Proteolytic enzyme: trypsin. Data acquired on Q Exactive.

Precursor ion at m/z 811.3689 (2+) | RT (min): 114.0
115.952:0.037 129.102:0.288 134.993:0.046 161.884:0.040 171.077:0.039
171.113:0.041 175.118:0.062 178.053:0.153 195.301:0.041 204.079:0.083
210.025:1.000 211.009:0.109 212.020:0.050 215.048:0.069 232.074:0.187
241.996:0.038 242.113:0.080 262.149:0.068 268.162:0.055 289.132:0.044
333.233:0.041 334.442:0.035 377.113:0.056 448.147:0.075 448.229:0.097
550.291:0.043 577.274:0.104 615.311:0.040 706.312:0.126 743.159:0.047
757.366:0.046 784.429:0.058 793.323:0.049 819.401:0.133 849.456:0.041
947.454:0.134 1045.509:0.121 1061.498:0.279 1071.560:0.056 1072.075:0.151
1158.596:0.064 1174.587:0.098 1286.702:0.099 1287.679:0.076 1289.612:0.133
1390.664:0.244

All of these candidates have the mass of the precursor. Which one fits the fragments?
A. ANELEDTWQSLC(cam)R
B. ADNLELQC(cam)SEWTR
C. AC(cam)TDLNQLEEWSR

Option C. Matched b and y ions stand at 2 for A, 1 for B and 13 for C.

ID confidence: almost certain, 99%
Fragment annotation: [(175.118, "y(1)"), (204.079, "a(2)"), (232.074, "b(2)"), (262.149, "y(2)"), (377.113, "C(cam)TD internal"), (448.147, "b(4)"), (448.229, "y(3)"), (577.274, "y(4)"), (706.312, "y(5)"), (819.401, "y(6)"), (947.454, "y(7)"), (1061.498, "y(8)"), (1174.587, "y(9)"), (1289.612, "y(10)"), (1390.664, "y(11)")]